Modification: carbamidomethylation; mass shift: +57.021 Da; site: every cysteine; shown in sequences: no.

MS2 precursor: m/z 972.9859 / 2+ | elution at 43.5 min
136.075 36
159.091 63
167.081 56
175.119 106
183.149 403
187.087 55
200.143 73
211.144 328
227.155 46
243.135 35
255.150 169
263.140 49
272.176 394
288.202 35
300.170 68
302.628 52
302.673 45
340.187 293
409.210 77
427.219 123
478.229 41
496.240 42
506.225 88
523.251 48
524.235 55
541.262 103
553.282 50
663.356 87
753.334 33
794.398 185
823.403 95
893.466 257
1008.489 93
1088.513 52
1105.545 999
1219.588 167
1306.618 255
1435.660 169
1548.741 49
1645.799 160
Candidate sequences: {"WIPLESNPDVMNNFIR": "confident, 99%"}
Modifications: none | Formula: C88H133N23O25S | Theoretical neutral mass: 1943.9564 Da | Mass error: +0.5 ppm | Bond coverage: 12 of 15 | From protein: Ubiquitin carboxyl-terminal hydrolase (EmuJ_001029600, A0A068YDF7) | Residues: 3-18 | Organism: Echinococcus multilocularis | Precursor neutral mass: 1943.957 Da | Residues whose order the peaks leave open: W1-I2, N12-F14
Peak identities: y(9) 1105.545, internal-IP-CO 183.149, a(2) 272.176, internal-IP 211.144, internal-PLE 340.187, y(7) 893.466, y(11) 1306.618, y(6) 794.398, y(12) 1435.660, y(10) 1219.588, y(14) 1645.799, internal-PLES 427.219, y(1) 175.119, internal-PLESN 541.262, y(14)++ 823.403, y(8) 1008.489, y(5) 663.356, b(2) 300.170, Imm-W 159.091, y(9)-NH3 1088.513, y(9)++ 553.282, y(13) 1548.741, y(8)-NH3++ 496.240, internal-LE 243.135, y(2) 288.202

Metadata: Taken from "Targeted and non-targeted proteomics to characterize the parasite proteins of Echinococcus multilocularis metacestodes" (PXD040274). In terms of species, the sample is from Echinococcus multilocularis. Experimental condition: material: metacestode vesicle tissue; method: nanoLC C18, Q Exactive, data-dependent label-free. Proteolysis: trypsin. Peptides were fragmented with HCD.